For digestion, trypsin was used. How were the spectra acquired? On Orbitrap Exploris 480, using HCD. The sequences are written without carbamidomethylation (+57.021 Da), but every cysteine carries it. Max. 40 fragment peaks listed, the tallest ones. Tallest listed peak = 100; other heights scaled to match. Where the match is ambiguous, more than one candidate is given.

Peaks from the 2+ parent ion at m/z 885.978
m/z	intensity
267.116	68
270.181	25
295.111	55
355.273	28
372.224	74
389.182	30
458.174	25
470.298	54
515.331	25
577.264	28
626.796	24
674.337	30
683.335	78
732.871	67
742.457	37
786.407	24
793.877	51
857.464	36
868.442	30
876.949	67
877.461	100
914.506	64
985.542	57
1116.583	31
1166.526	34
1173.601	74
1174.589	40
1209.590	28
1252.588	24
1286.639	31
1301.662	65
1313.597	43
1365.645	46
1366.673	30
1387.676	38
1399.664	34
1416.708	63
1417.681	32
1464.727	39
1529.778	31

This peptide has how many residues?
Length: 17 residues.

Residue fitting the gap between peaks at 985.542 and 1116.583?
Observed difference: 131.041. Matching residue: methionine (M). Residue mass: 131.040.

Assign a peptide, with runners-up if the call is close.
KLLDQGMAGDNIGALVR (confidence 99%)

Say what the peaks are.
877.461 precursor-17(2+) | 1173.601 y(12) | 1301.662 y(13) | 914.506 y(9) | 1416.708 y(14) | 985.542 y(10) | 470.298 b(4) | 742.457 y(7) | 857.464 b(8) | 1399.664 y(14)-17 | 1116.583 y(11) | 1529.778 y(15) | 1366.673 b(14)-18 | 355.273 b(3) | 515.331 y(5)

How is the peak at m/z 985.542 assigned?
The peak at m/z 985.542 is the ion y(10), which here means the last 10 residues (AGDNIGALVR), charge 1+.

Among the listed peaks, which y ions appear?
y5, y7, y9, y10, y11, y12, y13, y14 and y15.

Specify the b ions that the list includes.
b3, b4 and b8.

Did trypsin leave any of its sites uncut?
Count: 1. Location: after K1.